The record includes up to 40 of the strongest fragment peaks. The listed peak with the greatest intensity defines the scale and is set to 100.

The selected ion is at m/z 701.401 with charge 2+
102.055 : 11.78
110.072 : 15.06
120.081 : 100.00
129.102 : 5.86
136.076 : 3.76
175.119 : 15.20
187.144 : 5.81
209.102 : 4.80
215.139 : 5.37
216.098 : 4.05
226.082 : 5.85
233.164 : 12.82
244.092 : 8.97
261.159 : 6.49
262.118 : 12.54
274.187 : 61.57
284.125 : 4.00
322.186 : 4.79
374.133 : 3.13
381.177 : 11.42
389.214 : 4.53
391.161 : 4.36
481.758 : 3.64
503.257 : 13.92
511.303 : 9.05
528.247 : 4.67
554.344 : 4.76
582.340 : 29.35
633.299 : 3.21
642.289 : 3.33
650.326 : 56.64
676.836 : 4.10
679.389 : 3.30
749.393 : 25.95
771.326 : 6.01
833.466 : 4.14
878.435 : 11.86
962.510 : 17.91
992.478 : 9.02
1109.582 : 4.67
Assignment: TLVSGLLLEDSVR, 45%
What each peak is: 175.119 (y1); 274.187 (y2); 215.139 (b2); 187.144 (a2); 102.055 (immonium E)

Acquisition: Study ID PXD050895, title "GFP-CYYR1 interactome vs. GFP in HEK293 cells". The material is from Homo sapiens. Sample details: strain: HEK293; material: cell lysate; extract: GFP-Trap affinity pull-down. The digesting enzyme was trypsin. Setup: Q Exactive HF-X, HCD.